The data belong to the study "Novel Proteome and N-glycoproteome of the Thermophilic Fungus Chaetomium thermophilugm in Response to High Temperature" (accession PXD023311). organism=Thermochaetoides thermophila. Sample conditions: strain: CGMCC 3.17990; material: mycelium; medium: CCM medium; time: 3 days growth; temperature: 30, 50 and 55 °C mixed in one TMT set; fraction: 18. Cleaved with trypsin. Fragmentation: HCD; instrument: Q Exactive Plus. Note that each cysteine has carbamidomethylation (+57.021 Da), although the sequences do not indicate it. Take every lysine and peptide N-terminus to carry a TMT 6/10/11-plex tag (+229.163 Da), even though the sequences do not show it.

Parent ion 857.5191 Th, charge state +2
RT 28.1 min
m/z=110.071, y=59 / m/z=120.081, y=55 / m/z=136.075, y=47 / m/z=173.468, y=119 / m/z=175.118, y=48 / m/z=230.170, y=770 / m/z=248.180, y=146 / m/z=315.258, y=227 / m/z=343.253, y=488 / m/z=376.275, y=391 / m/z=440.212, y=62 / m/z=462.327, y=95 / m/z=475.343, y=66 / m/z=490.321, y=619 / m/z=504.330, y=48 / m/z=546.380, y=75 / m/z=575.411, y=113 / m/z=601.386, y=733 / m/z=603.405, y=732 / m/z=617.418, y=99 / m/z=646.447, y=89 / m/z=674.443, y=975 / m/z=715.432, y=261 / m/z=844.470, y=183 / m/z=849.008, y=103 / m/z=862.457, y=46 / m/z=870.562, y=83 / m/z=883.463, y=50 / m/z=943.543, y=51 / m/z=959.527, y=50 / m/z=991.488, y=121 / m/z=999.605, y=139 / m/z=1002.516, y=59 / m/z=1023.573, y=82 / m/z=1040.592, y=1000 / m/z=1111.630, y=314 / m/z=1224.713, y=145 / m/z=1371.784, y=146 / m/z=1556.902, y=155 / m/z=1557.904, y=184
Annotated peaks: y1 +K 376.275, y2 +Q 504.330, y3 +P 601.386, y4 +N 715.432, y5 +E 844.470, y6 +V 943.543, y7 +P 1040.592, y8 +A 1111.630, y9 +L 1224.713, y10 +F 1371.784, b1 +L 343.253, b2 +F 490.321, b3 +L 603.405, b4 +A 674.443, b6 +PV 870.562, b7 +E 999.605, y7-NH3 1023.573, a1 315.258, a2 462.327, a3 575.411, a4 646.447, precursor-NH3^2 849.008, int(PVEN) 440.212, Imm-F 120.081, cleaved tag 230.170
Possible peptides:
#1 LFLAPVENPQK	confident, 99%
Elemental formula: C75[13C]8H134N16[15N]2O20
Monoisotopic mass: 1713.0231 Da
Precursor error: +0.3 ppm
Bonds covered: 10 of 10
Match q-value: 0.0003
From protein: Methyltransferase-like protein (CTHT_0018290, G0S2S3)
Protein's organism: Chaetomium thermophilum